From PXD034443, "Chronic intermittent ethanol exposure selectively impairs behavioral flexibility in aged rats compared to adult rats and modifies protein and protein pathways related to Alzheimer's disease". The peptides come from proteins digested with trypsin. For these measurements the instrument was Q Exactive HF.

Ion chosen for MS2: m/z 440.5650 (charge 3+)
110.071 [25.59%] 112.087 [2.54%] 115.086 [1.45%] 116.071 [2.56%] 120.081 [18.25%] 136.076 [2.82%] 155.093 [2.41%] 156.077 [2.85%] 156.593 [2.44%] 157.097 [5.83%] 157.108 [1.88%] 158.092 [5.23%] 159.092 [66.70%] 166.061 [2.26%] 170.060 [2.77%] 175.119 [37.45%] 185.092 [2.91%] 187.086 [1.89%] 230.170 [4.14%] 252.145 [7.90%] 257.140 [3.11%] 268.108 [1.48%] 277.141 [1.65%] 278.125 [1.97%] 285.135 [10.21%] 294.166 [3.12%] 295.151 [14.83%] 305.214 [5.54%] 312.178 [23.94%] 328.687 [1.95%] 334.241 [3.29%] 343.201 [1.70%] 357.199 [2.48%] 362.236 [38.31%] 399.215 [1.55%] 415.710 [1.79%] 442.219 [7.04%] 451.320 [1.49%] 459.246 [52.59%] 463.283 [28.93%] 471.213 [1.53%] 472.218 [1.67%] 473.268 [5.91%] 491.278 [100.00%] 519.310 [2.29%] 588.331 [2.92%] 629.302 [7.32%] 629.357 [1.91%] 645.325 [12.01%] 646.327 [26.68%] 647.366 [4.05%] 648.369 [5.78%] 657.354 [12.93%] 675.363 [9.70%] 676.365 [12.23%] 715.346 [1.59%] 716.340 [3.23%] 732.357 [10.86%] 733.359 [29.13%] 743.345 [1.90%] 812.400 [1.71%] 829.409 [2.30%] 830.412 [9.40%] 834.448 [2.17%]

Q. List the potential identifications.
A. [TMTpro]-GEPSWFHR (high, 99%)

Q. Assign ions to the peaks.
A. [(175.119, "y1"), (312.178, "y2"), (156.593, "y2++"), (459.246, "y3"), (645.325, "y4"), (732.357, "y5"), (829.409, "y6"), (277.141, "y6+++"), (362.236, "b1"), (491.278, "b2"), (588.331, "b3"), (675.363, "b4"), (157.108, "y1-H2O"), (158.092, "y1-NH3"), (294.166, "y2-H2O"), (295.151, "y2-NH3"), (442.219, "y3-NH3"), (471.213, "y7-NH3++"), (473.268, "b2-H2O"), (657.354, "b4-H2O"), (334.241, "a1"), (463.283, "a2"), (647.366, "a4"), (157.097, "internal PS-CO"), (185.092, "internal PS"), (257.140, "internal FH-CO"), (285.135, "internal FH"), (110.071, "imm H"), (112.087, "imm R-NH3"), (120.081, "imm F"), (159.092, "imm W"), (305.214, "whole tag")]